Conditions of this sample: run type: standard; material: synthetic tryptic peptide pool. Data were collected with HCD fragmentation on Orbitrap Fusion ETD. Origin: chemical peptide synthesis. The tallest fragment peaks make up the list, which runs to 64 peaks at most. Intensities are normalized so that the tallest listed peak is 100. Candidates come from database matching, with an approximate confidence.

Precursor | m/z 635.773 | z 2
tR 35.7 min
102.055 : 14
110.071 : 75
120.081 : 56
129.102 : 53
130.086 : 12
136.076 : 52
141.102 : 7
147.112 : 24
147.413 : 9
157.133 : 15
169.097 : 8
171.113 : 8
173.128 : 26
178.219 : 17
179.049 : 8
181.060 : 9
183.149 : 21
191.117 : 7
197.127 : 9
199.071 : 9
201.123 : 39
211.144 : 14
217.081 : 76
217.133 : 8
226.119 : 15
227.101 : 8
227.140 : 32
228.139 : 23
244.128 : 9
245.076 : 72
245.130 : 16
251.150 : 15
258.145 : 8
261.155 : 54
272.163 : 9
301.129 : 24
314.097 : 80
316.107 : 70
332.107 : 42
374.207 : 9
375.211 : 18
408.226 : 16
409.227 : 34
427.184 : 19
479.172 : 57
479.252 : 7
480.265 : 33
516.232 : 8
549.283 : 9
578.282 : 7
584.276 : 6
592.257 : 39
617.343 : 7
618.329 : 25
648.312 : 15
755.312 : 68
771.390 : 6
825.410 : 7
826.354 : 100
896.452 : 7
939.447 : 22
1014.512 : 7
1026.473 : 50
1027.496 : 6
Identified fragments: 179.049 -> y1+ | 316.107 -> y2+ | 479.172 -> y3+ | 592.257 -> y4+ | 755.312 -> y5+ | 826.354 -> y6+ | 939.447 -> y7+ | 1026.473 -> y8+ | 245.076 -> b2+ | 332.107 -> b3+ | 516.232 -> b5+ | 314.097 -> b3-H2O+ | 427.184 -> b4-H2O+ | 217.081 -> a2+ | 173.128 -> internal SL-CO | 201.123 -> internal SL | 272.163 -> internal SLA | 301.129 -> internal YH | 102.055 -> imm(E) | 110.071 -> imm(H) | 136.076 -> imm(Y)
Matches:
1. DESLAYIYHC[Carbamidomethyl] | very strong
Modifications: carbamidomethylation on C10
Calculated mass: 1269.5336 Da
Backbone bonds with an ion: 8 of 9
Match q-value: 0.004
Stretches of unproven order: D1-E2